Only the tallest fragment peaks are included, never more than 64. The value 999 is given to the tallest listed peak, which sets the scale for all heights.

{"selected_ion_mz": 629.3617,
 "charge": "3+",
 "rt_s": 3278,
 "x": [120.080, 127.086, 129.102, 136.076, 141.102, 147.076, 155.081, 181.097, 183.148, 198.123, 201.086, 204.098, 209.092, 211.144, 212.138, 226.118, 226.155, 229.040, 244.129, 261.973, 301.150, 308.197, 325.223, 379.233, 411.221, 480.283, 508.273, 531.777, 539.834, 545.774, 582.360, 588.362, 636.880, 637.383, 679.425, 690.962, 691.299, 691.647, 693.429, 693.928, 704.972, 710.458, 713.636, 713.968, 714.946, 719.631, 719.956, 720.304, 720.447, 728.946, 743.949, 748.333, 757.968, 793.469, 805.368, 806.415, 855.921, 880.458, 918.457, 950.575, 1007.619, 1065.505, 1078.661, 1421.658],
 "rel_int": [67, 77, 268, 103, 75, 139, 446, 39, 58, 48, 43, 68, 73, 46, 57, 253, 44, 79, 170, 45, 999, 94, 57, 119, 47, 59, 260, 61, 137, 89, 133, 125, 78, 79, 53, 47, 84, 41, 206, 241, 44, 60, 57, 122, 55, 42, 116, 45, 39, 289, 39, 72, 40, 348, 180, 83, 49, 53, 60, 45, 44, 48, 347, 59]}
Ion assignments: [(147.08, "y2 +AG"), (204.10, "y3 +G"), (301.15, "y4 +P"), (226.16, "b2 +KP"), (325.22, "b3 +V"), (582.36, "b6 +SAV"), (710.46, "b7 +K"), (1007.62, "b10 +PTV"), (1078.66, "b11 +A"), (539.83, "b11^2"), (588.36, "b12^2 +P"), (636.88, "b13^2 +P"), (693.43, "b14^2 +L"), (728.95, "b15^2 +A"), (793.47, "b16^2 +E"), (308.20, "b3-17"), (127.09, "PG-28 internal"), (155.08, "PG internal"), (183.15, "PL-28 internal"), (201.09, "AE internal"), (211.14, "PL internal"), (226.12, "PGA internal"), (379.23, "APPL internal"), (411.22, "PLAE internal"), (508.27, "PPLAE internal"), (637.38, "b13^2 13C"), (693.93, "b14^2 13C")]
Best candidate: KPVSAVKPTVAPPLAEPGAG
Confidence: very strong
Modified residues: none
Formula: C86H144N22O25
Calculated monoisotopic mass: 1885.0673 Da
Precursor mass error: -2.1 ppm
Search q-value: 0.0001
Protein match: Dihydrolipoyllysine-residue succinyltransferase component of 2-oxoglutarate dehydrogenase complex, mitochondrial (DLST, P36957)
Residues the ladder does not order: K1-P2, S4-V6, P8-V10, A19-G20

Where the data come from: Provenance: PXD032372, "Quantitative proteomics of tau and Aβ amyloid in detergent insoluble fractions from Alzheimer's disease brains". The sample is from Homo sapiens. Sample conditions: material: frontal cortex; clinical group: Alzheimer's disease. The digestion used Lys-N. Instrument used: Orbitrap Eclipse. Fragmentation used: HCD.